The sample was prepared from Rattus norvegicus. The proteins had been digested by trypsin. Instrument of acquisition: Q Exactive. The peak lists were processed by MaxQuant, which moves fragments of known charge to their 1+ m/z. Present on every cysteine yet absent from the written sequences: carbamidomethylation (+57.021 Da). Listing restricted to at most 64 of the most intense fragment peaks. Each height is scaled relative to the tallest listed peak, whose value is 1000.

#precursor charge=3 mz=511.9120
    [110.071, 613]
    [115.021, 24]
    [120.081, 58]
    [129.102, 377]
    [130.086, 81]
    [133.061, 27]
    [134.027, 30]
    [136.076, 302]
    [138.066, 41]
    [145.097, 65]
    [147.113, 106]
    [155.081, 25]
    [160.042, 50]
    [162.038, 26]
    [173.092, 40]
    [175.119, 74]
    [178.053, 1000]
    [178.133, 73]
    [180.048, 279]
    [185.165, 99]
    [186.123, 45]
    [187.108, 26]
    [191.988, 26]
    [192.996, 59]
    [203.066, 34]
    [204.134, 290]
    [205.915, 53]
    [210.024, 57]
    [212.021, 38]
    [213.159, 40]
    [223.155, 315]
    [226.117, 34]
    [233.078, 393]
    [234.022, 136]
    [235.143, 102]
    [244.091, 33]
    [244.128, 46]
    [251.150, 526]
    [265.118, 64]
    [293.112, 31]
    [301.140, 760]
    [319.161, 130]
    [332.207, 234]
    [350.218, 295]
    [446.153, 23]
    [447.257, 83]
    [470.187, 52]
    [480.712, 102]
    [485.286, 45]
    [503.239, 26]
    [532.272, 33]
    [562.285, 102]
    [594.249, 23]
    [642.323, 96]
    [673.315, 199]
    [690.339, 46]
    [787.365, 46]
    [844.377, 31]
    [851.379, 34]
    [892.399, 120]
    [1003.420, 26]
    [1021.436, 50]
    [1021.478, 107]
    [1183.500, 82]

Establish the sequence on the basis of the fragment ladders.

Precursor: m/z 511.9120; charge: 3+; neutral mass: 1532.714 Da.

From the C-terminus, the y series, with water plus one proton (19.018) as its origin:
y1 147.113: +128.095 = K
y2 204.134: +57.021 = G
y3 319.161: +115.027 = D
y4 447.257: +128.096 = K
y5 562.285: +115.028 = D
y6 690.339: +128.054 = Q
y8 892.399: +202.060 = a mass that would fit A + M, or D + S
y9 1021.436: +129.037 = E
MH+ - last y ion: 512.29 = an unread stretch

b series (read from the N-terminus; start 1.007, a proton):
b2 251.150: +250.143 = a mass that would fit H + L/I
b3 350.218: +99.068 = V
b5 642.323: +292.105 = a mass that would fit E + Y
b7 844.377: +202.054 = a mass that would fit D + S

From b 350.218, y 1021.436 and the neutral mass: 163.07 = Y

Partial sequence: [250.143 Da]VYE[202.054 Da]QDKDGK.

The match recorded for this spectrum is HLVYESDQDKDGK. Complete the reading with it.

250.143 = HL (calculated 250.143)
202.054 = SD (calculated 202.059)
The whole peptide comes to 1532.711 Da, against 1532.714 measured.

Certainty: very strong
Fragment ions:
* 110.071 = imm. H
* 251.150 = b2+
* 129.102 = y1-H2O+
* 223.155 = a2+
* 136.076 = imm. Y
* 350.218 = b3+
* 204.134 = y2+
* 332.207 = b3-H2O+
* 673.315 = y6-NH3+
* 319.161 = y3+
* 892.399 = y8+
* 147.113 = y1+
* 562.285 = y5+
* 185.165 = LV-CO internal
* 642.323 = b5+
* 447.257 = y4+
* 130.086 = y1-NH3+
* 265.118 = YE-CO internal
* 1021.436 = y9+
* 690.339 = y6+
* 244.128 = DK internal
* 186.123 = y2-H2O+
* 213.159 = LV internal
* 203.066 = SD internal
* 244.091 = DQ internal
* 844.377 = b7+
* 293.112 = YE internal
* 187.108 = y2-NH3+
* 446.153 = SDQD internal